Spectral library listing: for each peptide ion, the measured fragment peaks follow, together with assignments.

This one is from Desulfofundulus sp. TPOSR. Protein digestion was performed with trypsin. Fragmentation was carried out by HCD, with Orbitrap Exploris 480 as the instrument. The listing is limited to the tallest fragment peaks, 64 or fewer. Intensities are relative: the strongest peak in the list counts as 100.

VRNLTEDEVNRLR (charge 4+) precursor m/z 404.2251
102.06;18.9 "imm E"
129.10;3.0
136.08;4.5
157.13;4.0
158.09;3.2 "y1-NH3"
175.12;17.5 "y1"
185.13;3.0
199.07;3.2
203.10;3.5 "internal TE-CO"
217.08;4.4 "internal ED-CO"
219.65;4.6
227.07;3.1 "internal ED-H2O"
228.16;28.6
231.10;3.0 "internal TE"
235.09;3.4
239.15;8.2 "b2-NH3"
245.08;6.8 "internal ED"
256.18;8.6 "b2"
269.68;11.2
275.16;2.9
278.68;8.9
279.68;6.8 "y4++"
283.68;3.0 "b5-H2O++"
284.17;3.5 "b5-NH3++"
292.68;9.9 "b5++"
299.15;4.6
322.19;3.1
329.21;13.6 "y5++"
342.23;5.6 "a3"
353.19;2.9 "b3-NH3"
356.24;3.9
367.21;4.4
370.22;52.2 "b3"
384.73;9.4 "y6-H2O++"
385.22;6.8 "y6-NH3++"
393.73;38.9 "y6++"
395.22;5.4
395.47;7.1
395.72;6.7
399.72;13.0 "p-H2O++++"
399.97;10.6 "p-H2O++++ 13C"
442.74;5.6 "y7-NH3++"
451.25;68.7 "y7++"
453.26;3.9
455.31;14.5 "a4"
456.24;3.0
483.31;33.0 "b4"
505.60;6.5 "y12+++"
506.77;36.1 "y8-H2O++"
515.77;100.0 "y8++"
526.27;3.3
539.28;3.5
540.33;4.4
541.32;17.2 "y4-NH3"
544.28;3.6
557.29;3.9 "y9-H2O++"
566.29;33.7
566.79;21.1
584.36;7.5 "b5"
623.27;4.9
640.39;7.7 "y5-NH3"
694.33;4.0
769.43;3.3 "y6-NH3"
884.47;3.7 "y7-NH3"
Match confidence: 99%

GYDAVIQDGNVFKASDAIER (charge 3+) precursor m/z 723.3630
110.07;8.1
120.08;15.3 "imm F"
129.10;29.9
131.08;7.9 "internal AS-CO"
136.08;29.1 "imm Y"
143.08;11.7
147.11;8.2
159.08;8.5 "internal AS"
175.12;18.7 "y1"
187.07;7.9 "internal DA"
193.10;55.3 "a2"
221.09;26.7 "b2"
235.08;7.8
242.15;11.0 "internal IQ"
260.20;6.8
286.14;15.2 "internal DAV"
336.12;55.6 "b3"
357.18;6.9 "internal IQD"
379.16;10.9 "a4"
407.16;40.4 "b4"
422.69;7.6
431.20;9.7
478.24;12.2
488.29;18.4 "y4"
497.21;7.3
506.23;17.0 "b5"
567.33;8.8
596.35;25.4
653.85;25.9 "y12++"
658.90;9.6
690.33;19.7 "y6"
711.35;20.6 "y13++"
714.42;7.2
714.91;7.2
715.40;13.4
715.89;20.4
761.38;32.2 "y7"
766.38;20.2 "y14-H2O++"
766.88;30.5 "y14-NH3++"
775.38;43.4 "y14++"
823.43;8.6 "y15-NH3++"
831.93;100.0 "y15++"
832.11;7.2
833.45;19.6
836.46;7.0
841.49;9.0
861.39;15.9
881.47;36.9 "y16++"
889.47;18.9 "y8"
891.47;12.7
915.00;15.3
915.50;26.1
916.02;17.8
916.98;18.4 "y17++"
941.51;6.9
965.52;18.9
966.02;24.9
974.50;24.1 "y18++"
1036.55;30.8 "y9"
1135.63;10.1 "y10"
1209.77;12.9
1306.69;10.6 "y12"
1421.73;11.8
1422.72;8.5
Match confidence: 99%

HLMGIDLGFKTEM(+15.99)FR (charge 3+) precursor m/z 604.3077
104.05;9.7 "imm M"
110.07;86.5 "imm H"
120.08;34.5 "imm F"
129.10;58.4
136.08;26.6
143.08;13.9
169.14;9.1
175.12;16.3 "y1"
187.15;15.3
191.09;16.3
207.11;16.2
215.14;12.3
223.16;63.0 "a2"
235.11;17.6
251.15;66.3 "b2"
267.12;7.6
302.16;7.7 "internal LMG"
318.14;13.7
336.16;14.2
364.18;18.1 "b3-H2O"
382.20;9.2
403.24;8.2
414.21;12.0 "y6++"
417.19;14.4 "internal MGID"
460.29;8.1
502.27;7.4
516.26;10.8 "y8++"
530.27;7.5
534.28;9.2
540.79;20.6 "y9-CH4SO++"
572.80;40.9 "y9++"
575.32;26.5
582.97;34.4 "p-CH4SO+++"
587.35;9.6
598.29;16.7
635.32;30.8 "y5-CH4SO"
667.33;44.0 "b6"
683.37;15.4 "y12-CH4SO++"
688.40;36.8
699.32;48.8 "y5"
715.37;17.5 "y12++"
748.88;29.2 "y13-CH4SO++"
757.93;10.9
758.42;20.4
759.44;100.0
763.41;18.6 "y6-CH4SO"
780.42;8.9
780.89;44.9 "y13++"
805.43;11.8
807.94;11.0
827.41;23.5 "y6"
828.43;8.9 "y14-H2O++"
837.43;41.6 "b8"
839.95;13.9
872.53;22.4
967.50;20.5 "y8-CH4SO"
968.52;9.0
973.57;25.0
974.55;11.8
984.51;11.3 "b9"
1031.50;21.4 "y8"
1044.62;8.6
1195.63;7.5 "b11-H2O"
1259.63;7.6
Match confidence: 99%

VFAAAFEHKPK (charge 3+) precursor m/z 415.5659
110.07;6.7 "imm H"
115.09;16.9 "internal AA-CO"
120.08;100.0 "imm F"
129.10;13.7 "y1-H2O"
136.08;1.9
143.08;22.8 "internal AA"
143.12;4.9
147.11;4.6 "y1"
169.10;3.8
171.11;2.1
175.12;6.2
191.12;21.6 "internal FA-CO"
214.12;10.4 "internal AAA"
219.11;20.9 "internal FA"
219.15;47.8 "a2"
221.08;2.0
226.16;6.6 "y2-H2O"
244.17;22.5 "y2"
247.15;12.1 "b2"
249.10;1.6 "internal EH-H2O"
266.16;17.7 "internal HK"
267.11;4.7 "internal EH"
290.15;12.5 "internal FAA"
327.17;1.5
333.19;3.8
354.25;1.9 "y3-H2O"
361.19;3.4 "internal FAAA"
372.26;9.8 "y3"
377.19;3.2 "internal EHK-H2O"
384.22;4.0 "y6-H2O++"
393.22;12.8 "y6++"
395.21;5.5 "internal EHK"
419.19;1.9 "internal AAFE"
419.73;4.8 "y7-H2O++"
428.74;22.1 "y7++"
431.24;2.1
433.28;1.6
435.73;1.9
455.25;5.7 "y8-H2O++"
464.26;31.2 "y8++"
485.22;4.3 "internal AFEH"
490.77;7.3 "y9-H2O++"
499.78;48.3 "y9++"
502.28;2.6
509.32;13.7 "y4"
528.26;2.0
542.28;8.8 "internal FEHK"
556.26;3.2
564.31;1.9 "y10-H2O++"
573.31;19.9 "y10++"
599.29;1.8
613.31;12.6
620.35;4.4 "y5-H2O"
627.29;4.0
638.36;14.8 "y5"
661.39;5.0
684.35;11.4
755.39;9.0
774.36;1.6
785.43;20.6 "y6"
856.47;20.7 "y7"
902.46;4.0
927.51;16.2 "y8"
998.55;3.8 "y9"
Match confidence: 99%

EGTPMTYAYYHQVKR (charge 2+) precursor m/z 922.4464
175.12;18.5 "y1"
191.97;14.4
305.69;17.1
313.10;17.3
514.87;17.3
664.84;26.6 "y10++"
778.89;100.0 "y12++"
830.47;27.2 "y6"
913.45;48.2 "p-H2O++"
993.53;31.1 "y7"
1064.57;49.0 "y8"
1227.63;41.9 "y9"
1328.69;46.4 "y10"
1329.67;21.5
Match confidence: 99%